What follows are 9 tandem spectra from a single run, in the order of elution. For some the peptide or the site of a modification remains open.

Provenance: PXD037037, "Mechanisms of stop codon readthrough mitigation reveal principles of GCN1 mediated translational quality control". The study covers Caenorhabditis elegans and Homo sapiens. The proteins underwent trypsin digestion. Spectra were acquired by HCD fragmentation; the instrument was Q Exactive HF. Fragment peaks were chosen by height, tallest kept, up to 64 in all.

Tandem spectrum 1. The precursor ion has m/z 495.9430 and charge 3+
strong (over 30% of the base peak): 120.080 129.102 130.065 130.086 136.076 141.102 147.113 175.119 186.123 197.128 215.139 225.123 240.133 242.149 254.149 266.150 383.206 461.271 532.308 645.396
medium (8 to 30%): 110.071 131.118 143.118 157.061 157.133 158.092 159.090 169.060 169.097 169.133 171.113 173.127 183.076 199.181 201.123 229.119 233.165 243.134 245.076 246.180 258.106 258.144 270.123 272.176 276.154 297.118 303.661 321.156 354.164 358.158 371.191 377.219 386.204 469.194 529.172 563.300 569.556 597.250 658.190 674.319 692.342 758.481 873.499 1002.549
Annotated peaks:
| m/z | ion |
|---|---|
| 147.11 | y1 +K |
| 276.15 | y2 +E |
| 461.27 | y3 +K[Carbamidomethyl] |
| 532.31 | y4 +A |
| 645.40 | y5 +L |
| 758.48 | y6 +L |
| 873.50 | y7 +D |
| 1002.55 | y8 +E |
| 242.15 | b2 +IQ |
| 371.19 | b3 +E |
| 129.10 | y1-H2O |
| 130.09 | y1-NH3 |
| 258.14 | y2-H2O |
| 225.12 | b2-NH3 |
| 354.16 | b3-NH3 |
| 358.16 | int(LED) |
| 386.20 | int(AK[Carbamidomethyl]E) |
ID: IQELEDLLAK[Carbamidomethyl]EK - 75%
Observed mass: 1484.807 Da

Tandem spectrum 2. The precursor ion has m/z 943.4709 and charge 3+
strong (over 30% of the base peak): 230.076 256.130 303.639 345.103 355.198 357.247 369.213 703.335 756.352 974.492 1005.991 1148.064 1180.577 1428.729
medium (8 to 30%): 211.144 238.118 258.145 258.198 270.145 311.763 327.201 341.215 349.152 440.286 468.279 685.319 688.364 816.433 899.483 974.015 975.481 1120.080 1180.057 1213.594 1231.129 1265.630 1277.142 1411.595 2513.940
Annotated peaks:
| m/z | ion |
|---|---|
| 1265.63 | y11 |
| 1005.99 | y18²⁺ |
| 1180.06 | y21²⁺ +GYQ |
| 211.14 | b2 +IP |
| 369.21 | b4 +SA |
| 468.28 | b5 +V |
| 688.36 | b7 +GY |
| 816.43 | b8 +Q |
| 1148.06 | y21-CH4SO²⁺ |
| 1180.58 | b22-NH3²⁺ |
| 341.22 | a4 |
| 440.29 | a5 |
| 238.12 | int(PSA-H2O) |
| 256.13 | int(PSA) |
| 258.15 | int(SAV) |
| 355.20 | int(PSAV) |
ID: IPSAVGYQPTLATDM[Oxidation]GTMQERITTTK via the M+2 peak - 50%; else IPSAVGYQPTLATDMGTM[Oxidation]QERITTTK via the M+2 peak - 10%
Observed mass: 2827.391 Da (M+2 peak)

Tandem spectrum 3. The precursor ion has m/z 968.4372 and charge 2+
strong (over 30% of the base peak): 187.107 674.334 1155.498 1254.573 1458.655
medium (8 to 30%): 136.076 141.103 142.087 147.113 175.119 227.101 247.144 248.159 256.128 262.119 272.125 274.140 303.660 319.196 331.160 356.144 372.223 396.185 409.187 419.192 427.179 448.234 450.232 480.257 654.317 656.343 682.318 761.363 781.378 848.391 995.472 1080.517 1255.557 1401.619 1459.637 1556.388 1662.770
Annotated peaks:
| m/z | ion |
|---|---|
| 147.11 | y1 +K |
| 248.16 | y2 +T |
| 319.20 | y3 +A |
| 448.23 | y4 +E |
| 674.33 | y6 +PE |
| 761.36 | y7 +S |
| 848.39 | y8 +S |
| 995.47 | y9 +F |
| 1155.50 | y10 +C[Carbamidomethyl] |
| 1254.57 | y11 +V |
| 1401.62 | y12 +F |
| 1458.66 | y13 +G |
| 1662.77 | y15 +GF |
| 274.14 | b2 +SK[Carboxymethyl] |
| 331.16 | b3 +G |
| 682.32 | b6 +FGF |
| 781.38 | b7 +V |
| 256.13 | b2-H2O |
| 227.10 | int(PE) |
| 247.14 | int(FV) |
| 262.12 | int(GFG) |
| 272.13 | int(SSP) |
| 356.14 | int(PEE) |
| 409.19 | int(GFGF) |
| 419.19 | int(FSSP) |
| 427.18 | int(PEEA) |
ID: SK[Carboxymethyl]GFGFVC[Carbamidomethyl]FSSPEEATK - 70%
Observed mass: 1934.860 Da

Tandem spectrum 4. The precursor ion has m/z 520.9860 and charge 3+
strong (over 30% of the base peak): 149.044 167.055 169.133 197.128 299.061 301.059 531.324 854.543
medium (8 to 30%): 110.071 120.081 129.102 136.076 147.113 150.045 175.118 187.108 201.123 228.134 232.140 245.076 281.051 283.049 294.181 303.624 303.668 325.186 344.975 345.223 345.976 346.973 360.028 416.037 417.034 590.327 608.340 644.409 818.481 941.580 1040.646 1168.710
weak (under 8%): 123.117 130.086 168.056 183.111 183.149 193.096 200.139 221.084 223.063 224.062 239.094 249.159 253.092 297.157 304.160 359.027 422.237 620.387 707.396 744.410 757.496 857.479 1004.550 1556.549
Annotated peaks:
| m/z | ion |
|---|---|
| 175.12 | y1 +R |
| 232.14 | y2 +G |
| 345.22 | y3 +L |
| 531.32 | y4 +K[Carboxymethyl] |
| 644.41 | y5 +I |
| 757.50 | y6 +L |
| 854.54 | y7 +P |
| 941.58 | y8 +S |
| 1040.65 | y9 +V |
| 1168.71 | y10 +Q |
| 197.13 | b2 +VP |
| 294.18 | b3 +P |
| 169.13 | a2 |
| 325.19 | int(PVQ) |
| 422.24 | int(PPVQ) |
| 608.34 | int(PPVQVS) |
ID: VPPVQVSPLIK[Carboxymethyl]LGR - 75%
Observed mass: 1559.936 Da

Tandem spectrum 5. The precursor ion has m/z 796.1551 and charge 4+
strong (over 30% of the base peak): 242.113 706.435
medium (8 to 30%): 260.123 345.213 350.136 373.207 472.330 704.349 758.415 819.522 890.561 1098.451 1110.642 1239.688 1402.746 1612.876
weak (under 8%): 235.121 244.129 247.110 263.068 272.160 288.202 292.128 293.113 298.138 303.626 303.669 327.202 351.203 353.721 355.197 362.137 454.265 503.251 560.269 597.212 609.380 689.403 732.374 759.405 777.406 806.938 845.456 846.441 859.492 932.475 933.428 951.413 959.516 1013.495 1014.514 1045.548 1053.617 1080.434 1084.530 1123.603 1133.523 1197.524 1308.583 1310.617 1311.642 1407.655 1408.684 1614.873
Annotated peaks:
| m/z | ion |
|---|---|
| 288.20 | y2 +LR |
| 472.33 | y4 +AI |
| 609.38 | y5 +H |
| 706.44 | y6 +P |
| 353.72 | y6²⁺ |
| 819.52 | y7 +L |
| 890.56 | y8 +A |
| 1053.62 | y9 +Y |
| 1110.64 | y10 +G |
| 1239.69 | y11 +E |
| 1402.75 | y12 +Y |
| 758.42 | y13²⁺ +I |
| 1612.88 | y14 +P |
| 806.94 | y14²⁺ |
| 260.12 | b3 +TTG |
| 373.21 | b4 +I |
| 689.40 | y6-NH3 |
| 345.21 | y6-NH3²⁺ |
| 242.11 | b3-H2O |
| 355.20 | b4-H2O |
| 454.27 | b5-H2O |
| 247.11 | int(VM[Oxidation]) |
| 272.16 | int(TGI) |
| 292.13 | int(GYA) |
| 293.11 | int(YE) |
| 350.14 | int(YEG) |
| 503.25 | int(PIYE) |
| 560.27 | int(PIYEG) |
ID: TTGIVM[Oxidation]D[Dehydrated]SGDGVTHTVPIYEGYALPHAILR - 15%; else TTGIVM[Oxidation]DSGD[Dehydrated]GVTHTVPIYEGYALPHAILR - 15%
Observed mass: 3180.591 Da

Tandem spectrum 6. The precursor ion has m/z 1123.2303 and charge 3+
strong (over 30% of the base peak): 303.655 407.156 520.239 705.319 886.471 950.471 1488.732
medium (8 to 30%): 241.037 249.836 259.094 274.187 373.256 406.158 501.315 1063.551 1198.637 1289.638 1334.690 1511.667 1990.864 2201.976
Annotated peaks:
| m/z | ion |
|---|---|
| 274.19 | y2 +VR |
| 373.26 | y3 +V |
| 501.32 | y4 +Q |
| 950.47 | y8 |
| 1063.55 | y9 +L |
| 259.09 | b2 +EE |
| 406.16 | b3 +F |
| 886.47 | y8-CH4SO |
ID: EEFISTLQAQLSQTQAEQAAQLSSM[Oxidation]QQVVR via the M+2 peak - 55%
Observed mass: 3366.669 Da (M+2 peak)

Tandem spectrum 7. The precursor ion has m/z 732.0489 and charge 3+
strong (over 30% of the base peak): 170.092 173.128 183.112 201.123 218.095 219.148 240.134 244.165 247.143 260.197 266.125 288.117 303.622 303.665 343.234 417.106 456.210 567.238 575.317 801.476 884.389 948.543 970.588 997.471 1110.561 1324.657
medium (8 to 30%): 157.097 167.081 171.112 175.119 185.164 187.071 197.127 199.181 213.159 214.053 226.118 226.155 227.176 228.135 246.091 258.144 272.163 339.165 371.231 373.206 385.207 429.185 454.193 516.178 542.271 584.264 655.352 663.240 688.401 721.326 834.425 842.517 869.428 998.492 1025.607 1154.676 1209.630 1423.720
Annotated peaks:
| m/z | ion |
|---|---|
| 456.21 | y4 |
| 584.26 | y5 +Q |
| 721.33 | y6 +H |
| 884.39 | y7 +Y |
| 997.47 | y8 +L |
| 1110.56 | y9 +I |
| 1209.63 | y10 +V |
| 1324.66 | y11 +D |
| 1423.72 | y12 +V |
| 201.12 | b2 +VT |
| 258.14 | b3 +G |
| 371.23 | b4 +L |
| 226.12 | y2-H2O |
| 567.24 | y5-NH3 |
| 183.11 | b2-H2O |
| 240.13 | b3-H2O |
| 173.13 | a2 |
| 343.23 | a4 |
| 288.12 | int(TEG) |
| 373.21 | int(TGLT) |
| 385.21 | int(GLVD) |
| 429.19 | int(YHQ) |
| 542.27 | int(LYHQ) |
ID: VTGLTEGLVDVILYHQPDD[Dehydrated]K - 75%; else VTGLTEGLVDVILYHQPD[Dehydrated]DK - 15%
Protein: Isoform 2 of Heterogeneous nuclear ribonucleoprotein R (HNRNPR, O43390-2); Species: Homo sapiens; Observed mass: 2193.125 Da

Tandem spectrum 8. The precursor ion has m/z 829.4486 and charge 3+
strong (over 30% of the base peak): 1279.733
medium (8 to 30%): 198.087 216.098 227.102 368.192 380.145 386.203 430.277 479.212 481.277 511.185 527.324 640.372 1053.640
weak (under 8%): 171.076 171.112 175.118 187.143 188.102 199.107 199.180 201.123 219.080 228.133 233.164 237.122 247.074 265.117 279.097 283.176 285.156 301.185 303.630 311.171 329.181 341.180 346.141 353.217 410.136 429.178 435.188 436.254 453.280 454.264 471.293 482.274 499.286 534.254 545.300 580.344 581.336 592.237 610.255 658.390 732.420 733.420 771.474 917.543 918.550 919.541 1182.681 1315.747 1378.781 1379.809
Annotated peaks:
| m/z | ion |
|---|---|
| 175.12 | y1 +R |
| 430.28 | y4 +AAL |
| 545.30 | y5 +D |
| 658.39 | y6 +I |
| 771.47 | y7 +I |
| 1053.64 | y9 +PK[Carbamidomethyl] |
| 527.32 | y9²⁺ |
| 1182.68 | y10 +E |
| 1279.73 | y11 +P |
| 640.37 | y11²⁺ |
| 171.11 | b2 +GI |
| 285.16 | b3 +N |
| 386.20 | b4 +T |
| 499.29 | b5 +L |
| 368.19 | b4-H2O |
| 481.28 | b5-H2O |
| 580.34 | b6-H2O |
| 471.29 | a5 |
| 188.10 | int(NT-CO) |
| 198.09 | int(NT-H2O) |
| 199.11 | int(PE-CO) |
| 201.12 | int(VT) |
| 216.10 | int(NT) |
| 219.08 | int(DM-CO) |
| 227.10 | int(PE) |
| 228.13 | int(IN) |
| 237.12 | int(TY-CO) |
| 247.07 | int(DM) |
| 265.12 | int(TY) |
| 279.10 | int(YD) |
| 283.18 | int(PK[Carbamidomethyl]) |
| 311.17 | int(INT-H2O) |
| 329.18 | int(INT) |
| 346.14 | int(DMV) |
| 380.15 | int(TYD) |
| 410.14 | int(YDM) |
| 479.21 | int(VTYD) |
| 511.19 | int(TYDM) |
ID: GINTLVTYDMVPEPK[Carbamidomethyl]IIDAALR - 75%
Observed mass: 2485.324 Da

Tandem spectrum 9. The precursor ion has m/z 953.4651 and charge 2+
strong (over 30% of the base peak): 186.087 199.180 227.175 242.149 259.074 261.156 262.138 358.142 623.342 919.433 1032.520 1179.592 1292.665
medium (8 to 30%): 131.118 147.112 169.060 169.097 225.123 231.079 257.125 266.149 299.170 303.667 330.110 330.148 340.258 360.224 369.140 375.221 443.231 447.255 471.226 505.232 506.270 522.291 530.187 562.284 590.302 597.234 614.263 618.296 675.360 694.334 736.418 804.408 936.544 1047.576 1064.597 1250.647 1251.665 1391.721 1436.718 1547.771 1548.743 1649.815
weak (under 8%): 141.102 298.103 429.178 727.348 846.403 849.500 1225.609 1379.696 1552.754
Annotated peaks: no ion series assigned
ID: none found
Observed mass: 1904.916 Da